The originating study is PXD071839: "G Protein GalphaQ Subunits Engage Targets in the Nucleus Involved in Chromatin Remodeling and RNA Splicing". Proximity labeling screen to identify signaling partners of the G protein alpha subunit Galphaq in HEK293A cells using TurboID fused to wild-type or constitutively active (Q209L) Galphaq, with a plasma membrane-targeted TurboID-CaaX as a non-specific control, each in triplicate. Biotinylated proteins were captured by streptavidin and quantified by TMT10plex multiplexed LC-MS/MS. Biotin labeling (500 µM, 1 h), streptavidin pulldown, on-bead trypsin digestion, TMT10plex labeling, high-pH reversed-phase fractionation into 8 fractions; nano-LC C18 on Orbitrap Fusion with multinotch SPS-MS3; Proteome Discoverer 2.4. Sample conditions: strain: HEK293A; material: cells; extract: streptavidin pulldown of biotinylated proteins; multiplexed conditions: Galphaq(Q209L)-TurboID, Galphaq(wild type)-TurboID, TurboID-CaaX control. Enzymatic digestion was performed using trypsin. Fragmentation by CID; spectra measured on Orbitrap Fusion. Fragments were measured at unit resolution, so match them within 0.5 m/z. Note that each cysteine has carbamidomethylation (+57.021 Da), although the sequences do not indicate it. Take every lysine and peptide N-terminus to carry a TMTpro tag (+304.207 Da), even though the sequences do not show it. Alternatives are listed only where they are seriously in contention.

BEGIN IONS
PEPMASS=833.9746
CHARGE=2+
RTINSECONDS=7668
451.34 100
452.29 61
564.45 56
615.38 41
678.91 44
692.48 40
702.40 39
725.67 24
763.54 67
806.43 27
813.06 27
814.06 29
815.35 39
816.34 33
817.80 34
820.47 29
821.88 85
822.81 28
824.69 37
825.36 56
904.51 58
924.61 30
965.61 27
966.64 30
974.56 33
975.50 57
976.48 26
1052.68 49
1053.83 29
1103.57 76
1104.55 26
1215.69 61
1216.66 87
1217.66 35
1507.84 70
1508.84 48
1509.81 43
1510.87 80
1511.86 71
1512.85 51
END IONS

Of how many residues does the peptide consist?
9 residues.

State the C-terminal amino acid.
K, lysine.

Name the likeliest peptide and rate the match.
1. FYSMAAQIK (0.99)

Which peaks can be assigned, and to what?
451.34  y1
564.45  y2
692.48  y3
763.54  y4
965.61  y6
1052.68  y7
1215.69  y8
615.38  b2
702.40  b3
904.51  b5
975.50  b6
1103.57  b7
1216.66  b8
825.36  precursor-H2O^2+
976.48  b6 iso1
1053.83  y7 iso1
1104.55  b7 iso1
1217.66  b8 iso1